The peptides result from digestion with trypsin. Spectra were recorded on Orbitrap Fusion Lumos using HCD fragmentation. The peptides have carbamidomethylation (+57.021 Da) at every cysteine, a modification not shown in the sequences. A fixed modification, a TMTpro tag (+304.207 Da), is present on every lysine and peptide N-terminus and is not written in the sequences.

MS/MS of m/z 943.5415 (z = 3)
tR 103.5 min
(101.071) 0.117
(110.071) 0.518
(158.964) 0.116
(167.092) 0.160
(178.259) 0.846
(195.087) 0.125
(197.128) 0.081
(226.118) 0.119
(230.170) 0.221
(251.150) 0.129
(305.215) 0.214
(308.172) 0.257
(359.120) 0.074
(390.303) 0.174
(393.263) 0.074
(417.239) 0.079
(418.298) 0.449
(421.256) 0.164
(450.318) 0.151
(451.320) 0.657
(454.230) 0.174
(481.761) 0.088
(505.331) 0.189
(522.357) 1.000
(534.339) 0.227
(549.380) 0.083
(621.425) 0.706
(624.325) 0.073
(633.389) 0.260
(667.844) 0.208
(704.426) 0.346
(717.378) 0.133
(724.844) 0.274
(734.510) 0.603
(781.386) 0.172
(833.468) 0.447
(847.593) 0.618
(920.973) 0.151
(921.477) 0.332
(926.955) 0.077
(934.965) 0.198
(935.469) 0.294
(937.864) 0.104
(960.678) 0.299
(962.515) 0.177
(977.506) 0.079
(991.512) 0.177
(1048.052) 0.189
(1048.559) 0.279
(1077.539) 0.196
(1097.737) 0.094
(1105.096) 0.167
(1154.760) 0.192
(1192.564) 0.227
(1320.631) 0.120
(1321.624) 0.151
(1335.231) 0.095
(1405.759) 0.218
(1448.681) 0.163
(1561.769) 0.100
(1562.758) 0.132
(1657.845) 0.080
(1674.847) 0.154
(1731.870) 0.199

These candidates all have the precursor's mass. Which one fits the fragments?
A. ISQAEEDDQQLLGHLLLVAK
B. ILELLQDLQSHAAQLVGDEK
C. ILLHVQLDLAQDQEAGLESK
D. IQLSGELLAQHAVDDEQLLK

A - ISQAEEDDQQLLGHLLLVAK.

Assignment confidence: 0.99
Annotated peaks:
y2	522.357
y3	621.425
y1	451.320
y5	847.593
y4	734.510
immonium H	110.071
b1	418.298
b5	833.468
b4	704.426
y6	960.678
b14++ isotope	935.469
b16++ isotope	1048.559
b3	633.389
internal-LGH	308.172
b8	1192.564
cleaved tag	305.215
b13	1731.870
b14++	934.965
b7	1077.539
y8	1154.760
b2	505.331
b16++	1048.052
b6	962.515
b15++	991.512
a1	390.303
internal-LLGH	421.256
b10	1448.681
internal-GH-CO	167.092
b12	1674.847
b9 isotope	1321.624
internal-HL	251.150
internal-GH	195.087
b9	1320.631
immonium Q	101.071
p-NH3+++	937.864
b11	1561.769
y7	1097.737
internal-DDQ	359.120